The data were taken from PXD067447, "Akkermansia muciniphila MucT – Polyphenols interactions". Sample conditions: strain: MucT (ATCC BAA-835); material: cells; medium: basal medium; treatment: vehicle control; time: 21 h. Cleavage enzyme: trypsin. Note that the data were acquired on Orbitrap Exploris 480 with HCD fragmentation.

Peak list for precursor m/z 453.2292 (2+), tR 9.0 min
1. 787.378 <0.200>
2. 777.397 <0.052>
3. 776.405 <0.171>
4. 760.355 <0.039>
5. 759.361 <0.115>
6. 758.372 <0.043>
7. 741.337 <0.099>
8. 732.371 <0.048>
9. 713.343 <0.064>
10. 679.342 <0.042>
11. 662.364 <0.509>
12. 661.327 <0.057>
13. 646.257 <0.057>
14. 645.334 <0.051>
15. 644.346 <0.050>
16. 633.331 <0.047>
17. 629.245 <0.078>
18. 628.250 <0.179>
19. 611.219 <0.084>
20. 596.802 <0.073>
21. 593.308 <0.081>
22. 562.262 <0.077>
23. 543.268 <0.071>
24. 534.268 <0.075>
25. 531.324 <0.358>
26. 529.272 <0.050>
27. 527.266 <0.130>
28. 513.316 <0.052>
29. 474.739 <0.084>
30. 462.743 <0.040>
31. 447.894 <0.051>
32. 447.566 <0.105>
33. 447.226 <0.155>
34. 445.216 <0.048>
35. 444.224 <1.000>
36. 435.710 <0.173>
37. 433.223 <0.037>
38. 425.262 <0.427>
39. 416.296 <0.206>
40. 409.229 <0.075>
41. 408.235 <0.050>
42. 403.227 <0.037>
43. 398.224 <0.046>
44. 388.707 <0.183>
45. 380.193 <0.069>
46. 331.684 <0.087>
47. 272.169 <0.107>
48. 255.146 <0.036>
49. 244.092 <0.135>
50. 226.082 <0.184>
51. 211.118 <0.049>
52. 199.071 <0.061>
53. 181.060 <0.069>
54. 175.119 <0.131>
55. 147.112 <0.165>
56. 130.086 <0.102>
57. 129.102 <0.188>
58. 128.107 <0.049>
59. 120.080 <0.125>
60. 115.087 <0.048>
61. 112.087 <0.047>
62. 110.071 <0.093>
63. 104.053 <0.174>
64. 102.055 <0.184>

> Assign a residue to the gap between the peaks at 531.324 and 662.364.
The residue matching the gap of 131.040 is methionine (M), residue mass 131.040.

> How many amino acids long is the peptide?
7 amino acid residues.

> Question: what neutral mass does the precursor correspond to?
Neutral mass = 2 × (m/z − 1.00728) = 904.444 Da.

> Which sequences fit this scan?
ENMDRLK
P(correct): 99%

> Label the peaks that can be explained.
102.055 [a1], 104.053 [Imm-M], 112.087 [Imm-R-NH3], 129.102 [y1-H2O], 130.086 [y1-NH3], 147.112 [y1], 226.082 [b2-H2O], 244.092 [b2], 331.684 [y5(2+)], 380.193 [y6-NH3(2+)], 388.707 [y6(2+)], 416.296 [y3], 444.224 [parent-H2O(2+)], 513.316 [y4-H2O], 531.324 [y4], 628.250 [b5-H2O], 644.346 [y5-H2O], 645.334 [y5-NH3], 646.257 [b5], 662.364 [y5], 741.337 [b6-H2O], 776.405 [y6]

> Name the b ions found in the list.
b2 and b5.

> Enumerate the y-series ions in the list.
y1, y3, y4, y5 and y6.